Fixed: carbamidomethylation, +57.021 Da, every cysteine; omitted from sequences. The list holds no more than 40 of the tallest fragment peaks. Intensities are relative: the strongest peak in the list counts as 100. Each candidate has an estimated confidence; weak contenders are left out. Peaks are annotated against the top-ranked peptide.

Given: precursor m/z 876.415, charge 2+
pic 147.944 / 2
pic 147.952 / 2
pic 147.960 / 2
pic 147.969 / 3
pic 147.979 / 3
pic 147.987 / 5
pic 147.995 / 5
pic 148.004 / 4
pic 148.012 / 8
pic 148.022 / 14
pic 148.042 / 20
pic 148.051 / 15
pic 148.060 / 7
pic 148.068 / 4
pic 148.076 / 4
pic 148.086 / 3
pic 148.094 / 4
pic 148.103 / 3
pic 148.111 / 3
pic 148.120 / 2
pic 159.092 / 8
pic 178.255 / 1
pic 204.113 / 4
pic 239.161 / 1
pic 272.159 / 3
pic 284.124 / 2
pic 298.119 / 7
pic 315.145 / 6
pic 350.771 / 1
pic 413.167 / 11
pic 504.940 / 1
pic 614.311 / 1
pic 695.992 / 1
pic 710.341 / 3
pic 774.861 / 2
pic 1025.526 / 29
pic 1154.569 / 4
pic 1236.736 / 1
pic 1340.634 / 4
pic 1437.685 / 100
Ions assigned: 159.092 Imm-W; 272.159 y2; 284.124 internal-PGE; 298.119 b2-17; 315.145 b2; 413.167 internal-PGEE; 614.311 y5; 710.341 y14-18(2+); 774.861 y15-17(2+); 1025.526 y10; 1154.569 y11; 1340.634 y13; 1437.685 y14
Interpretation: WQPGEEPAGSVVQDSR[Label:13C(6)15N(4)] - 0.90
Mods: a heavy SILAC label on R16
Theoretical neutral mass: 1750.8150 Da
Matched intensity: 60%
Bonds covered: 6 of 15
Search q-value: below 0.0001
Source protein: Ubiquitin carboxyl-terminal hydrolase isozyme L5 (UCHL5, Q9Y5K5)
Location: 58-73
Neutral mass: 1750.815 Da
Residues the ladder does not order: W1-Q2, G4-E5, P7-V11, V12-D14, S15-R16

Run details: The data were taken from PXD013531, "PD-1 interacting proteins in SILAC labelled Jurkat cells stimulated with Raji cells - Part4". The sample was obtained from Homo sapiens. The sample: strain: Jurkat T cells with heavy-labelled Raji B cells; material: PD-1-OST affinity-purified complexes from cell lysate; extract: Strep-Tactin affinity purification. The protease used was trypsin. Analysis was carried out on Orbitrap Fusion Lumos. Fragments with a clear isotope pattern were recalculated as singly charged ions.